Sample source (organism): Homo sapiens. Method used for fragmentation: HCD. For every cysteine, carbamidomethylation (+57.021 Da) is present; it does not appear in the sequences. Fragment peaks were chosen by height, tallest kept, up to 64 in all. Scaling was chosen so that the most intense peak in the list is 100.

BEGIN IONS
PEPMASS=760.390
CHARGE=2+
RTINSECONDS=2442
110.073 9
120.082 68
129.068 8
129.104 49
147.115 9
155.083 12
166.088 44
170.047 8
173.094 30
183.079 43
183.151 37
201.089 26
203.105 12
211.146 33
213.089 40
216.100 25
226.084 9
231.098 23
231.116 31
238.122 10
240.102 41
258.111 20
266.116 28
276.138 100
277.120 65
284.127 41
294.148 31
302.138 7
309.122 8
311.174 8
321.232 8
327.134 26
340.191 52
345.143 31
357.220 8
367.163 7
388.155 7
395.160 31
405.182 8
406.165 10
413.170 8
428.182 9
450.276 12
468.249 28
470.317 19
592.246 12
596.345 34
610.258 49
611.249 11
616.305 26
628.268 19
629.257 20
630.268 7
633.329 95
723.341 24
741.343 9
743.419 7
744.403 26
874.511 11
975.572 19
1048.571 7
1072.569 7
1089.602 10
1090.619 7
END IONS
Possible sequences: {"EATENTIKPLEQF": "99%"}
Formula: C67H106N16O24 | Intensity explained: 54% | Bond coverage: 7 of 12 | Source protein: T-box transcription factor TBX20 (TBX20, Q9UMR3) | Organism: Homo sapiens
Explained peaks: 276.138 (y_2-H2O) | 633.329 (y_5) | 120.082 (imm F) | 277.120 (y_2-NH3) | 340.191 (internal PLE) | 166.088 (y_1) | 183.079 (b_2-H2O) | 284.127 (b_3-H2O) | 294.148 (y_2) | 345.143 (internal TEN) | 173.094 (a_2) | 468.249 (internal PLEQ) | 744.403 (y_6-NH3) | 201.089 (b_2) | 327.134 (internal TEN-H2O) | 616.305 (y_5-NH3) | 628.268 (b_6-H2O) | 874.511 (y_7) | 406.165 (y_3-NH3) | 1089.602 (y_9) | 741.343 (b_7-H2O) | 413.170 (b_4-H2O) | 405.182 (y_3-H2O) | 1072.569 (y_9-NH3) | 302.138 (b_3) | 743.419 (y_6-H2O)